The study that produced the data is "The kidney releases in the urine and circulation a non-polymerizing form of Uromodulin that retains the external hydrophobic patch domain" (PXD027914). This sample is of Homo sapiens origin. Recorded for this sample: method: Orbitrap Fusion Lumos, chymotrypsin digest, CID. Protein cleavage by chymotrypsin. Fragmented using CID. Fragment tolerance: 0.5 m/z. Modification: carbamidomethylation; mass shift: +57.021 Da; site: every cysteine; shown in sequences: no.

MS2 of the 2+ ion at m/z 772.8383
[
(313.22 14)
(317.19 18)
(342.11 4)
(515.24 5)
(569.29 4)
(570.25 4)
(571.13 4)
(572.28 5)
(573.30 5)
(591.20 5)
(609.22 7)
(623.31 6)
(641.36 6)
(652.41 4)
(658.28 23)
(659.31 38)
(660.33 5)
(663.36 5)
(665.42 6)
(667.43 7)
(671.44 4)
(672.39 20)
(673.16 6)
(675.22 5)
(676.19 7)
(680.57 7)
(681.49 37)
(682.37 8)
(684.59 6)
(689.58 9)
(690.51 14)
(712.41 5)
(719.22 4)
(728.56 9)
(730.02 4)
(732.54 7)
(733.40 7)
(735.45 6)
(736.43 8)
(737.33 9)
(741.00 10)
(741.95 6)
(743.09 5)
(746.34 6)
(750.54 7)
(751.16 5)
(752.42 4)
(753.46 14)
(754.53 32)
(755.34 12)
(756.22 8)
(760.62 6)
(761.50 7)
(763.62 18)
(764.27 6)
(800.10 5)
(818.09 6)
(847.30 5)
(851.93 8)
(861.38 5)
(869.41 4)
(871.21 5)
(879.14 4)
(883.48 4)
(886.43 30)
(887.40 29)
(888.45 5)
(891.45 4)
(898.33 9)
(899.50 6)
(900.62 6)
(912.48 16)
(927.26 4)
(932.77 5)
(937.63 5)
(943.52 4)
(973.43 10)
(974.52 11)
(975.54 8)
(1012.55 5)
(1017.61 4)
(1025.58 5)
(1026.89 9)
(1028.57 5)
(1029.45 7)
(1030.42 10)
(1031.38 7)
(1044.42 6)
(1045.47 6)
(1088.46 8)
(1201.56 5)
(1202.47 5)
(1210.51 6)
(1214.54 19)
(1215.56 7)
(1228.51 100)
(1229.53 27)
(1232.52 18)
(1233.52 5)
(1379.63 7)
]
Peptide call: NTTPPM[Oxidation]LDSDGSFF (probable)
Elemental formula: C67H97N15O25S
Calculated mass: 1543.6501 Da
Mass error: +7.7 ppm
Intensity explained: 41%
Backbone bonds with an ion: 7 of 13
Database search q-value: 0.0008
From protein: Immunoglobulin heavy constant gamma 3 (IGHG3, P01860)
Location: 322-335
Protein's organism: Homo sapiens
Assignments: 313.22 -> y2, 317.19 -> b3, 572.28 -> y5, 658.28 -> b6, 659.31 -> y6, 660.33 -> y6 13C, 753.46 -> b7-H2O, 763.62 -> parent-H2O 2+, 886.43 -> b8, 887.40 -> y8, 888.45 -> y8 13C, 973.43 -> b9, 1088.46 -> b10, 1210.51 -> y11-H2O, 1214.54 -> b12-H2O, 1228.51 -> y11, 1229.53 -> y11 13C, 1232.52 -> b12, 1233.52 -> b12 13C, 1379.63 -> b13